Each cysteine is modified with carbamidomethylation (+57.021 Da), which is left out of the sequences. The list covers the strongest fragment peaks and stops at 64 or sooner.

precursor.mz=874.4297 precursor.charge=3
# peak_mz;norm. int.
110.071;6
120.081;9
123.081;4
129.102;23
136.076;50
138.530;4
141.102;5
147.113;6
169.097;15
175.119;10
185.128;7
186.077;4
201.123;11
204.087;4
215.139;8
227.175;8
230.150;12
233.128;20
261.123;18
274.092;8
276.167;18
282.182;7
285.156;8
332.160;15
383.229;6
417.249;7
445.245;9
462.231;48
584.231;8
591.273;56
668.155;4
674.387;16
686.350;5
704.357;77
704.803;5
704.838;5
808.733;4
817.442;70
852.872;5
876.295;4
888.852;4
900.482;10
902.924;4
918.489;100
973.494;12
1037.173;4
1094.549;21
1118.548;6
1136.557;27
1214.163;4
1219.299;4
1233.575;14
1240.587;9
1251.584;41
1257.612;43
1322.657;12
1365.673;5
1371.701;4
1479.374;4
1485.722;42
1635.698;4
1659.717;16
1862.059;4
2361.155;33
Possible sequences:
#1 YPALTKPENQDIDW[+31.9898]TLLEGETR | 0.90
Chemical formula: C115H177N29O41 | Theoretical neutral mass: 2620.2657 Da | Precursor error: +0.6 ppm | Explained intensity: 79% | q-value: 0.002 | From protein: Plastin-3 (PLS3, P13797) | Residues: 377-398 | Measured neutral mass: 2620.267 Da | Order taken from the database: Y1-P2, T5-K6, P7-E8, N9-D11, G19-E20
Identified fragments: 175.119 -> y1+, 276.167 -> y2+, 462.231 -> y4+, 591.273 -> y5+, 704.357 -> y6+, 817.442 -> y7+, 918.489 -> y8+, 1136.557 -> y9+, 1251.584 -> y10+, 2361.155 -> y20+, 261.123 -> b2+, 332.160 -> b3+, 445.245 -> b4+, 674.387 -> b6+, 900.482 -> b8+, 1257.612 -> b11+, 1485.722 -> b13+, 902.924 -> b15++, 686.350 -> y6-H2O+, 1118.548 -> y9-H2O+, 1233.575 -> y10-H2O+, 1240.587 -> b11-NH3+, 233.128 -> a2+, 417.249 -> a4+, 141.102 -> internal-PA-CO, 169.097 -> internal-PA, 185.128 -> internal-AL, 215.139 -> internal-LT, 227.175 -> internal-LL, 230.150 -> internal-TK, 282.182 -> internal-PAL, 383.229 -> internal-PALT, 584.231 -> internal-PENQD, 136.076 -> Imm-Y

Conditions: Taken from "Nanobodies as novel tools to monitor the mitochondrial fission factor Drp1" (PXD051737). Taxon: Homo sapiens. Sample conditions: strain: HEK293; material: cell lysate pull-down (bound fraction); extract: nanotrap immunoprecipitation. Enzymatic digestion was performed using trypsin. Acquired on Q Exactive HF. Processing: isotope clusters collapsed and converted to charge 1; other peaks left as measured.